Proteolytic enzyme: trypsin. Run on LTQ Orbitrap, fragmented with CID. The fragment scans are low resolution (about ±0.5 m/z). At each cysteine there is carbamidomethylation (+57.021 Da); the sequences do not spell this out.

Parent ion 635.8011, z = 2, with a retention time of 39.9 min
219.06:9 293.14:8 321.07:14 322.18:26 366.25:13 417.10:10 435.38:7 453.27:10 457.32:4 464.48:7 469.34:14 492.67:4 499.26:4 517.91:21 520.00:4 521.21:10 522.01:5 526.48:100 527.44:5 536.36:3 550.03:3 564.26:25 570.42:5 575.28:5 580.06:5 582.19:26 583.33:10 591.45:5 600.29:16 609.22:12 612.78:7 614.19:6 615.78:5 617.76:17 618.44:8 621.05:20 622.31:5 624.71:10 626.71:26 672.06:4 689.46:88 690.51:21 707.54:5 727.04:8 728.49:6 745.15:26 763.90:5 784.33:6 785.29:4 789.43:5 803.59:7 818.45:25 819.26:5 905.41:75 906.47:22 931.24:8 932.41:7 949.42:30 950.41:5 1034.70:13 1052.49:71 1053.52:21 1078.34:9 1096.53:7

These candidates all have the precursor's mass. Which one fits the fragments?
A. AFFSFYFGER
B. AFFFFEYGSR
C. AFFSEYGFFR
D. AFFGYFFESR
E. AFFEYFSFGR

The answer is C, AFFSEYGFFR. b and y ions that find a matching peak: 9 for A, 9 for B, 15 for C, 8 for D and 8 for E.

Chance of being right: 99%
Fragment assignments: y(2) = 322.18; y(3) = 469.34; y(5) = 689.46; y(6) = 818.45; y(7) = 905.41; y(8) = 1052.49; y(9)^2 = 600.29; b(2) = 219.06; b(3) = 366.25; b(4) = 453.27; b(5) = 582.19; b(8) = 949.42; b(9) = 1096.53; y(8)-H2O^2 = 517.91; b(4)-H2O = 435.38; b(5)-H2O = 564.26; b(7)-H2O = 784.33; y(4) or y(8)^2 = 526.48; parent-H2O^2 = 626.71; b(5)+i = 583.33; y(5)+i = 690.51; y(6)+i = 819.26; y(7)+i = 906.47; b(8)+i = 950.41; y(8)+i = 1053.52